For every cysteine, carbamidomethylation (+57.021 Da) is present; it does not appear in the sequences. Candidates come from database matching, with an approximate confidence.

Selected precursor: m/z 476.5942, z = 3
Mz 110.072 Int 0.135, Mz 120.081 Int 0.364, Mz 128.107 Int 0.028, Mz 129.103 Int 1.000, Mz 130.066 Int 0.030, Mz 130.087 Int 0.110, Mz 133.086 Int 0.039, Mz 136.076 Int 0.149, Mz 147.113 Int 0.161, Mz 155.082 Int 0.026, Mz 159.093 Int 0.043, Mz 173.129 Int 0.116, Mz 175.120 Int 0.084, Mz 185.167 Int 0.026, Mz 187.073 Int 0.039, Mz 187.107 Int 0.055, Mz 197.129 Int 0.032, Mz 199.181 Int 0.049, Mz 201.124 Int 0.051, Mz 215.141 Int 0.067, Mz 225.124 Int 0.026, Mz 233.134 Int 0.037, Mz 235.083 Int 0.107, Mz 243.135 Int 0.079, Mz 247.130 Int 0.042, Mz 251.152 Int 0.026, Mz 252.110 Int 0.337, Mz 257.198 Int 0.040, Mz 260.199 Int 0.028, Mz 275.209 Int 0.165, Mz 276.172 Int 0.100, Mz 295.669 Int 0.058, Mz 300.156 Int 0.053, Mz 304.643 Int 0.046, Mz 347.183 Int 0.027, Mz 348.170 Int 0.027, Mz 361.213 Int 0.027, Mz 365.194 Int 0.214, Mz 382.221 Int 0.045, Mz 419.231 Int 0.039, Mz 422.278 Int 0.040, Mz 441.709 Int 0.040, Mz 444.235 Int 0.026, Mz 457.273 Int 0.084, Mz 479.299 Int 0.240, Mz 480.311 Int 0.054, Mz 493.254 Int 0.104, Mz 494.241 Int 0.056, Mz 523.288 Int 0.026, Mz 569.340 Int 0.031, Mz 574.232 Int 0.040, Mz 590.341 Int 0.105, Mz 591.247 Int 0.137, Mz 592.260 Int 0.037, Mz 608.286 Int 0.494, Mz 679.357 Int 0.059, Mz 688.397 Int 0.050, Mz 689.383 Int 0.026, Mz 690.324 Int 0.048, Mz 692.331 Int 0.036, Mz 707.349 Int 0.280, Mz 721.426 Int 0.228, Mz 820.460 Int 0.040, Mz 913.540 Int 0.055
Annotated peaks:
m/z 147.113: y1
m/z 275.209: y2
m/z 422.278: y3
m/z 479.299: y4
m/z 721.426: y6
m/z 361.213: y6^2+
m/z 252.110: b2
m/z 365.194: b3
m/z 493.254: b4
m/z 247.130: b4^2+
m/z 608.286: b5
m/z 304.643: b5^2+
m/z 707.349: b6
m/z 129.103: y1-H2O
m/z 130.087: y1-NH3
m/z 257.198: y2-H2O
m/z 295.669: y5-H2O^2+
m/z 523.288: y9-H2O^2+
m/z 235.083: b2-NH3
m/z 347.183: b3-H2O
m/z 348.170: b3-NH3
m/z 690.324: b6-NH3
m/z 679.357: a6
m/z 187.073: EG internal
m/z 215.141: LE-CO internal
m/z 225.124: LE-H2O internal
m/z 243.135: LE internal
m/z 251.152: HL internal
m/z 276.172: FK internal
m/z 300.156: LEG internal
m/z 110.072: H immonium
m/z 120.081: F immonium
Proposed sequence: NHLQDVLEGFKK
ID confidence: high, 99%
Modifications: none
Theoretical neutral mass: 1426.7569 Da
Mass error: +2.7 ppm
Share of listed intensity explained: 74%
Neutral mass: 1426.761 Da
Stretches of unproven order: N1-H2, L7-E8

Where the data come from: Sample source (organism): Homo sapiens. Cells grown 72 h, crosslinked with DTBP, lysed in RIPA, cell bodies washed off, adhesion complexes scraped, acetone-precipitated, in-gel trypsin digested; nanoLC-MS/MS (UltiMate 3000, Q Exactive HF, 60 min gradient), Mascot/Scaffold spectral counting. Experimental condition: material: integrin adhesion complexes from keratinocytes; time: 72 h culture; extract: DTBP-crosslinked integrin adhesion complex isolation, in-gel trypsin digestion. Peptides were produced with trypsin as the protease. Run on Q Exactive HF.